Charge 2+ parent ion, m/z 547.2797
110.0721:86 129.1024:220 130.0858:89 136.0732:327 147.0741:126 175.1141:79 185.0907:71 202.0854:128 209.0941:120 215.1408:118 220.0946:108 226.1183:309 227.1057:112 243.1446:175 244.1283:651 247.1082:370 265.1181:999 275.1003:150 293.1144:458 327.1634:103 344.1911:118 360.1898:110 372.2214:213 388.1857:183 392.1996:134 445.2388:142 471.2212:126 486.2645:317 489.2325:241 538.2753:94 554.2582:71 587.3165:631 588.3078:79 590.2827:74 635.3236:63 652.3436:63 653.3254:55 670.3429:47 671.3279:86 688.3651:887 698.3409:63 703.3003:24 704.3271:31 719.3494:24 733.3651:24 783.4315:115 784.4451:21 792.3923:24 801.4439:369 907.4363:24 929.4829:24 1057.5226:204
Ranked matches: {"EYLTTNKPQ": "near certain, 99%"}
Modified residues: none | Chemical formula: C48H76N12O17 | Error: -0.3 ppm | Precursor neutral mass: 1092.545 Da | Stretches of unproven order: E1-Y2
Peak assignments:
136.0732  imm(Y)
147.0741  y1
226.1183  y2-18
227.1057  y2-17
243.1446  int NK
244.1283  y2
265.1181  a2
275.1003  b2-18
293.1144  b2
344.1911  int TNK
372.2214  y3
388.1857  b3-18
445.2388  int TTNK
486.2645  y4
489.2325  b4-18
538.2753  parent-18^2
587.3165  y5
590.2827  b5-18
670.3429  y6-18
671.3279  y6-17
688.3651  y6
704.3271  b6-18
783.4315  y7-18
801.4439  y7
929.4829  b8-18

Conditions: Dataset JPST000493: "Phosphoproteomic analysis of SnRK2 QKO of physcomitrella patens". Sample conditions: organism: Physcomitrella patens. Enzymatic digestion was performed using trypsin. These spectra were measured on TripleTOF 5600.